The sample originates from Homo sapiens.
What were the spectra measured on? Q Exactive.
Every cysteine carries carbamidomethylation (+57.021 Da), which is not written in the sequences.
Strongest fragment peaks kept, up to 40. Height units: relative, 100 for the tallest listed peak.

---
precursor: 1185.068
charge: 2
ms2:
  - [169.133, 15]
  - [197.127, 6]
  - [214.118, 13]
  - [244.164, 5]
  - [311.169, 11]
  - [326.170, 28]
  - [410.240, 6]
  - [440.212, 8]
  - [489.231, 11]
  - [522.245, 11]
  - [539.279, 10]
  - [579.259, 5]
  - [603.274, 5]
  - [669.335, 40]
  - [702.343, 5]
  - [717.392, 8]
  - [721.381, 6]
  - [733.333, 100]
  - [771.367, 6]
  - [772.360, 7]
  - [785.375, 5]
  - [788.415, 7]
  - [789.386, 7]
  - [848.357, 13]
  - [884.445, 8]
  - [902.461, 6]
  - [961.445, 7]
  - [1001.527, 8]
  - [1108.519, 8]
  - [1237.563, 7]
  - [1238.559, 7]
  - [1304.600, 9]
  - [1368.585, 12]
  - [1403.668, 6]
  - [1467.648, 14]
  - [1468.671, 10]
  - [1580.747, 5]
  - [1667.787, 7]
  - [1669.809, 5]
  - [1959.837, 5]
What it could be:
- VNPVEYSIVMEFLDPGGPMM(ox)K [toss-up, 50%]
- VNPVEYSIVMEFLDPGGPM(ox)MK [toss-up, 50%]
Protein match: Sphingomyelin phosphodiesterase 4 (SMPD4, Q9NXE4)
Residues: 114-134
Taxon: Homo sapiens
Peak assignments for the leading candidate: 522.245 = y(4), 579.259 = y(5), 733.333 = y(7), 848.357 = y(8), 961.445 = y(9), 1108.519 = y(10), 1237.563 = y(11), 1368.585 = y(12), 1467.648 = y(13), 1580.747 = y(14), 1667.787 = y(15), 1959.837 = y(17), 214.118 = b(2), 311.169 = b(3), 410.240 = b(4), 539.279 = b(5), 702.343 = b(6), 789.386 = b(7), 902.461 = b(8), 1001.527 = b(9), 669.335 = y(7)-CH4SO, 1304.600 = y(12)-CH4SO, 1403.668 = y(13)-CH4SO, 771.367 = b(7)-H2O, 772.360 = b(7)-NH3, 884.445 = b(8)-H2O, 169.133 = int(PV-CO), 197.127 = int(PV), 326.170 = int(PVE), 440.212 = int(NPVE), 489.231 = int(PVEY), 1238.559 = y(11) iso1, 1468.671 = y(13) iso1